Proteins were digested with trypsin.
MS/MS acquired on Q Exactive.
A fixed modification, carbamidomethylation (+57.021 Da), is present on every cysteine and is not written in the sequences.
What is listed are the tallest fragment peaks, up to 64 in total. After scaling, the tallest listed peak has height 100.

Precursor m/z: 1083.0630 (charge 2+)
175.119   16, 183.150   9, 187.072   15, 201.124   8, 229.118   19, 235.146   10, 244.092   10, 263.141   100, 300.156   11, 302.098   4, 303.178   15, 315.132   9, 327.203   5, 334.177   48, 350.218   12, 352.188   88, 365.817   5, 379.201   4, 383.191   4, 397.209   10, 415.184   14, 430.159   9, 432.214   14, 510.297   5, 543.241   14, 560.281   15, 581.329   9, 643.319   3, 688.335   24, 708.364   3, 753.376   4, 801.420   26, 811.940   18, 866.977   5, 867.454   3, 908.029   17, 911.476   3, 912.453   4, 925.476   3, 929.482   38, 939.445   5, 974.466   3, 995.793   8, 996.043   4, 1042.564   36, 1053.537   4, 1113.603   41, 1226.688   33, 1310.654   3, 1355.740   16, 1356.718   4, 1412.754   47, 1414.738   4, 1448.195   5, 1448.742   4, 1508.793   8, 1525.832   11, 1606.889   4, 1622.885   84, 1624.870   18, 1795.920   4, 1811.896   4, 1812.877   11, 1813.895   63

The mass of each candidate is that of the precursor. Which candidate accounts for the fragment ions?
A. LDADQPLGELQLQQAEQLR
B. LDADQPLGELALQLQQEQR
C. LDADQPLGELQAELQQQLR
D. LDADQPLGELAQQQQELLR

Answer B: LDADQPLGELALQLQQEQR. Matched b and y ions stand at 14 for A, 21 for B, 14 for C and 15 for D.

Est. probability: 0.99
Annotated peaks: 1622.885 y14, 1412.754 y12, 1113.603 y9, 929.482 y7, 1042.564 y8, 1226.688 y10, 801.420 y6, 688.335 y5, 229.118 b2, 811.940 y14++, 175.119 y1, 1355.740 y11, 560.281 y4, 187.072 int(DA), 303.178 y2, 543.241 b5, 432.214 y3, 415.184 b4, 1525.832 y13, 300.156 b3, 397.209 int(PLGE), 244.092 int(DQ), 430.159 int(DADQ), 315.132 int(ADQ), 581.329 int(PLGELA), 201.124 a2, 1508.793 y13-NH3, 939.445 b9, 866.977 y15-H2O++, 302.098 int(DAD), 753.376 b7, 912.453 y7-NH3, 911.476 y7-H2O, 867.454 y15-NH3++